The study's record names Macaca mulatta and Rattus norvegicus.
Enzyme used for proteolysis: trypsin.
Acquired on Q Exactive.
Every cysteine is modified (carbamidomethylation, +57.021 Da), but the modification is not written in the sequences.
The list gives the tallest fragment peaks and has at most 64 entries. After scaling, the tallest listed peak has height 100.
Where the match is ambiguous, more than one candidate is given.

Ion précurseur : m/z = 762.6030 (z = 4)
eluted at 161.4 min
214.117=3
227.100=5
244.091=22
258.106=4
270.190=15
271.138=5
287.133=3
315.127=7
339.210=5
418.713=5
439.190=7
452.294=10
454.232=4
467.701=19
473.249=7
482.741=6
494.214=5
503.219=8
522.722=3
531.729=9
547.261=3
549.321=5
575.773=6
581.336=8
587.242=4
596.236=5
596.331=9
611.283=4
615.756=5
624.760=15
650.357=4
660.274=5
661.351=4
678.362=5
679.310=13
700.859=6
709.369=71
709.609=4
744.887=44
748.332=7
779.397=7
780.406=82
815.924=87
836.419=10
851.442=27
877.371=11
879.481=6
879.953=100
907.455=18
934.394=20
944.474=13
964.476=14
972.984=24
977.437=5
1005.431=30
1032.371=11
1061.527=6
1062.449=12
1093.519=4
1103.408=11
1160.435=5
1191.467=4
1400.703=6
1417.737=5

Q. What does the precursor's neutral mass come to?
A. Result 3046.383 Da; calc: (m/z − 1.00728) × 4.

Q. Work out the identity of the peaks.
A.
y4 549.321
y5 678.362
y12 1417.737
y12++ 709.369
y12+++ 473.249
y13++ 744.887
y14++ 780.406
y15++ 815.924
y16++ 851.442
y17++ 879.953
y18++ 944.474
y19++ 972.984
b2 270.190
b5 679.310
b8 1032.371
b9 1103.408
b10 1160.435
y9-NH3 1061.527
y12-NH3 1400.703
y12-NH3++ 700.859
y19-NH3++ 964.476
b3-H3PO4 339.210
b4-H3PO4 452.294
b5-H3PO4 581.336
b6-H3PO4 748.332
b7-H3PO4 877.371
b7-H3PO4++ 439.190
b8-H3PO4 934.394
b8-H3PO4++ 467.701
b9-H3PO4 1005.431
b9-H3PO4++ 503.219
b10-H3PO4 1062.449
b10-H3PO4++ 531.729
b12-H3PO4++ 624.760
b13-H3PO4++ 660.274
internal-AAA 214.117
internal-PE 227.100
internal-GEG 244.091
internal-EGA 258.106
internal-GAAA 271.138
internal-EGAG 315.127

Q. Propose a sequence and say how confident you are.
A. RLS(ph)LES(ph)EGAGEGAAAAPELSALEEAFRR
Posterior probability: 99%

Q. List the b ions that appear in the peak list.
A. b2, b5, b8, b9 and b10.